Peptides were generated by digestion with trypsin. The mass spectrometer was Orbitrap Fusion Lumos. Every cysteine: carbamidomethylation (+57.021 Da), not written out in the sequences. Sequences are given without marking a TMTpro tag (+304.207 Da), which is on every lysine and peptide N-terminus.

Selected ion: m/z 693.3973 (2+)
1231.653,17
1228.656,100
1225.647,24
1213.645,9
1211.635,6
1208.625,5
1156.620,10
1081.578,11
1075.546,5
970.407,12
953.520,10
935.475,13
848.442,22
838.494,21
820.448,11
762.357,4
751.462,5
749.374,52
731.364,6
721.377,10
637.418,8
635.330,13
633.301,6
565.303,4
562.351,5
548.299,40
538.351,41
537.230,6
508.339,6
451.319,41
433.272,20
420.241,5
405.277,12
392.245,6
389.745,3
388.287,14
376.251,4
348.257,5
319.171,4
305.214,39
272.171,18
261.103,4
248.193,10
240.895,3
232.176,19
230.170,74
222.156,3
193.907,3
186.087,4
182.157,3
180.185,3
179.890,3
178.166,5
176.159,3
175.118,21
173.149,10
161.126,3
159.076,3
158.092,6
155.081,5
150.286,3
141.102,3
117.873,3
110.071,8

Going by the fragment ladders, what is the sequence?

The precursor, m/z 693.3973 with charge state 2+, has neutral mass 1384.780 Da.

From a start of water plus a proton (19.018), the y ions read from the C-terminal end:
y1 451.319: +432.301 = K(+304.21)
y2 538.351: +87.032 = S
y3 637.418: +99.067 = V
y4 751.462: +114.044 = N
y5 838.494: +87.032 = S
y6 953.520: +115.026 = D
Final y -> MH+: 432.27 = Q with the terminal +304.21

b series read N-terminus first; origin at a proton (1.007):
b1 433.272: +432.265 = Q with the terminal +304.21
b2 548.299: +115.027 = D
b3 635.330: +87.031 = S
b4 749.374: +114.044 = N
b5 848.442: +99.068 = V
b6 935.475: +87.033 = S
Going from the last b ion to the whole peptide (MH+ minus water): 432.30 = K(+304.21)

Spectrum assigned to QDSNVSK (calc. 1384.781 Da).

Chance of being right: 99%
Fragment ions:
| m/z | ion |
|---|---|
| 305.214 | whole tag |
| 405.277 | a1 |
| 433.272 | b1 |
| 451.319 | y1 |
| 538.351 | y2 |
| 548.299 | b2 |
| 635.330 | b3 |
| 637.418 | y3 |
| 721.377 | a4 |
| 731.364 | b4-H2O |
| 749.374 | b4 |
| 751.462 | y4 |
| 820.448 | a5 |
| 838.494 | y5 |
| 848.442 | b5 |
| 935.475 | b6 |
| 953.520 | y6 |